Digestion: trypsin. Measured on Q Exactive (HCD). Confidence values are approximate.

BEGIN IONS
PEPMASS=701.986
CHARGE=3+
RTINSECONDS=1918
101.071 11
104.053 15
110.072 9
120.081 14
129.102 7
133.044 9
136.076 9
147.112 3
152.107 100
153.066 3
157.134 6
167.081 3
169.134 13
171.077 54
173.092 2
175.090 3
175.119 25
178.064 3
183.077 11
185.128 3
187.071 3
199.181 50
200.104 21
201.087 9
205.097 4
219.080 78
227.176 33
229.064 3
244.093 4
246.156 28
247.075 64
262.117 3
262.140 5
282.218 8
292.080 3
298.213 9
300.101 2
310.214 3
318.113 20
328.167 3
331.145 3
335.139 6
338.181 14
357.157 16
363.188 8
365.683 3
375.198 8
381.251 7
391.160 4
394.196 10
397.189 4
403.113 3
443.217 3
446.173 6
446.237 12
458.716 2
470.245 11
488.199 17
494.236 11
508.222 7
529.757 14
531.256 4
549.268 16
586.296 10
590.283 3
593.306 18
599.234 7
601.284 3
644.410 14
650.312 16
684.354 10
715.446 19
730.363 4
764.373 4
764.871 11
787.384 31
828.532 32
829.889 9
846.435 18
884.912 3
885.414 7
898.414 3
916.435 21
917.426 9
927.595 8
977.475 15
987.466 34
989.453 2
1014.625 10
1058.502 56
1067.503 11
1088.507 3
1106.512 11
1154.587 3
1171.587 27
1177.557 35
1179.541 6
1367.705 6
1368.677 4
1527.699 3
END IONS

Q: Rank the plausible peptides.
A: DMAQMC[Carbamidomethyl]K[Crotonyl]LAAEGHFAEAR
P(correct): 99%

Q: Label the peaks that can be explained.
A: y_1+ at 175.119; y_2+ at 246.156; y_3+ at 375.198; y_4+ at 446.237; y_5+ at 593.306; y_6+ at 730.363; y_6++ at 365.683; y_7+ at 787.384; y_7++ at 394.196; y_8+ at 916.435; y_8++ at 458.716; y_9+ at 987.466; y_9++ at 494.236; y_10+ at 1058.502; y_10++ at 529.757; y_11+ at 1171.587; y_11++ at 586.296; y_12+ at 1367.705; y_12++ at 684.354; y_13++ at 764.373; y_14++ at 829.889; b_2+ at 247.075; b_3+ at 318.113; b_4+ at 446.173; y_8-H2O+ at 898.414; y_15-H2O++ at 884.912; y_15-NH3++ at 885.414; b_2-H2O+ at 229.064; b_3-H2O+ at 300.101; a_2+ at 219.080; int. LA-CO at 157.134; int. AE-CO at 173.092; int. AE-H2O at 183.077; int. LA at 185.128; int. EG at 187.071; int. AQ at 200.104; int. AE at 201.087; int. K[Crotonyl]L-CO at 282.218; int. MC[Carbamidomethyl] at 292.080; int. K[Crotonyl]L at 310.214; int. MAQ at 331.145; int. C[Carbamidomethyl]K[Crotonyl] at 357.157; int. K[Crotonyl]LA at 381.251; int. C[Carbamidomethyl]K[Crotonyl]L at 470.245; int. MC[Carbamidomethyl]K[Crotonyl] at 488.199; int. MC[Carbamidomethyl]K[Crotonyl]L at 601.284; Q immonium at 101.071; M immonium at 104.053; H immonium at 110.072; F immonium at 120.081; C(cam) immonium at 133.044

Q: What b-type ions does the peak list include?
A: b2, b3 and b4.